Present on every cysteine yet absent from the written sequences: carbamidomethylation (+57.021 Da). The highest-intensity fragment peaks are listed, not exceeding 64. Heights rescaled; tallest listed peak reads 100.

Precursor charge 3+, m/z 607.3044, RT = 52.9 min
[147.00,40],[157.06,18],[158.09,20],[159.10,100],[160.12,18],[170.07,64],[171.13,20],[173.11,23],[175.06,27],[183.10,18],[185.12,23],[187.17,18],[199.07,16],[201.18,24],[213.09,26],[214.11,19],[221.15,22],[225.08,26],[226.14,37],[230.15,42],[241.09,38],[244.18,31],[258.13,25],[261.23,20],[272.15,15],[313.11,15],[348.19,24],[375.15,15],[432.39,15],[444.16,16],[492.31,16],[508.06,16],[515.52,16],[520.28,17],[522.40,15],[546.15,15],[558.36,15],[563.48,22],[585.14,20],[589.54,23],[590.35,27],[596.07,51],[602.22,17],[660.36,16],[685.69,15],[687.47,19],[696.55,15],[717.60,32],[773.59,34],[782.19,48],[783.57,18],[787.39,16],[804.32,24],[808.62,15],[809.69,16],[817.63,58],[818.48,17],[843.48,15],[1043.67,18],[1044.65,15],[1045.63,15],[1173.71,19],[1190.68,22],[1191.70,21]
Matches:
1. WAENEFSLRPIESNK, confident, 99%
Mods: none
Formula: C81H122N22O26
Calculated monoisotopic mass: 1818.8901 Da
Mass error: +0.7 ppm
Cleavages seen: 12 of 14
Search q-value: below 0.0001
Protein match: Transcription factor ETV6 (Etv6, P97360)
Taxon: Mus musculus
Observed mass: 1818.891 Da
Peak annotations: y1 = 147.00, W immonium = 159.10, a2 = 230.15, y2-NH3 = 244.18, b2 = 258.13, y2 = 261.23, y3 = 348.19, y9^2 = 522.40, b9-H2O^2 = 558.36, y5 = 590.35, y10^2 = 596.07, a5 = 602.22, y11^2 = 660.36, y6 = 687.47, y12^2 = 717.60, y13^2 = 782.19, y14^2 = 817.63, y7 = 843.48, y9 = 1043.67, y9 isotope = 1044.65, y10 = 1190.68, y10 isotope = 1191.70

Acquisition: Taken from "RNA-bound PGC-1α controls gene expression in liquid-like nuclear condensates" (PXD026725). The material is from Mus musculus. Digest: trypsin. MS2 resolution: low (0.5 m/z tolerance).